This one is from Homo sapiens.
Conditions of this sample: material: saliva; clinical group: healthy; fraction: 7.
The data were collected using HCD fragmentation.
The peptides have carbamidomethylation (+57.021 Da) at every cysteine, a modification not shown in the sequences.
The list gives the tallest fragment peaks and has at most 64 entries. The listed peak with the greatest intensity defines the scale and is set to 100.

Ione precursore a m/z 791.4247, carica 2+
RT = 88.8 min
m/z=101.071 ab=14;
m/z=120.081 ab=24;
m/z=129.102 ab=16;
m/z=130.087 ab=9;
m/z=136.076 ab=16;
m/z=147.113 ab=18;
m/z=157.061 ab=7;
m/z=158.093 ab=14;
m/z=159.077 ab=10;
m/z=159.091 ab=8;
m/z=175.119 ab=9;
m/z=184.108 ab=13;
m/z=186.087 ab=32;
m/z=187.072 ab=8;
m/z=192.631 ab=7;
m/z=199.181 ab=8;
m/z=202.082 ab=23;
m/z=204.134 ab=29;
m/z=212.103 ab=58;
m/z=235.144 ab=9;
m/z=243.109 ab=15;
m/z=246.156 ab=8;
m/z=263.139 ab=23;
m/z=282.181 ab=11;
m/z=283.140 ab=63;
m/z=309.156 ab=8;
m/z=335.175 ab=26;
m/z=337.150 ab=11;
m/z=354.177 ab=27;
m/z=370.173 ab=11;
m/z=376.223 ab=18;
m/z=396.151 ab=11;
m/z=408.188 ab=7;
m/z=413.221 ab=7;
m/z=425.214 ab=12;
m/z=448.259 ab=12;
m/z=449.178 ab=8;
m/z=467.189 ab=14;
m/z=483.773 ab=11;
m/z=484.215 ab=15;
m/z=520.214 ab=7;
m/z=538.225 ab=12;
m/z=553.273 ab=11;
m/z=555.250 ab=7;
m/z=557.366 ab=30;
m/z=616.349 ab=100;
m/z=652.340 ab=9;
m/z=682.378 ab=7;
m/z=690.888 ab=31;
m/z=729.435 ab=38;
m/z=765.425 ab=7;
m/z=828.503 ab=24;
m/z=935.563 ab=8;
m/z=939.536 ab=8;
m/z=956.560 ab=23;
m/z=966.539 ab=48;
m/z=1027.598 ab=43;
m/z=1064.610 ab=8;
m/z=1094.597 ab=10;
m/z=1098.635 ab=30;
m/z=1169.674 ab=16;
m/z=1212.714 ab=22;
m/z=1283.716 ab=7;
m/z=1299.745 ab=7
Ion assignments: 101.071: imm Q; 129.102: y1-18; 130.087: y1-17; 147.113: y1; 158.093: internal NA-28; 184.108: internal NP-28; 186.087: internal NA; 202.082: b2; 204.134: y2; 212.103: internal NP; 282.181: internal LPA; 283.140: internal PNA; 335.175: y3; 354.177: internal PNAA; 396.151: b4-17; 413.221: internal PALM; 425.214: internal PNAAA; 448.259: y4; 467.189: b5-17; 484.215: b5; 538.225: b6-17; 553.273: internal PNAAAQ; 555.250: b6; 616.349: y6; 682.378: y14-17^2; 690.888: y14^2; 729.435: y7; 828.503: y8; 939.536: y9-17; 956.560: y9; 1027.598: y10; 1098.635: y11; 1169.674: y12; 1283.716: y13
Best match: SNPNAAAQVLPALMGK [confident, 99%]
Modified residues: none
Chemical formula: C68H116N20O21S
Monoisotopic mass: 1580.8345 Da
Precursor mass error: +0.2 ppm
Explained intensity: 67%
Backbone bonds with an ion: 13 of 15
Organism: Homo sapiens
Measured neutral mass: 1580.835 Da
Order not fixed by the main ion series: S1-N2, P11-A12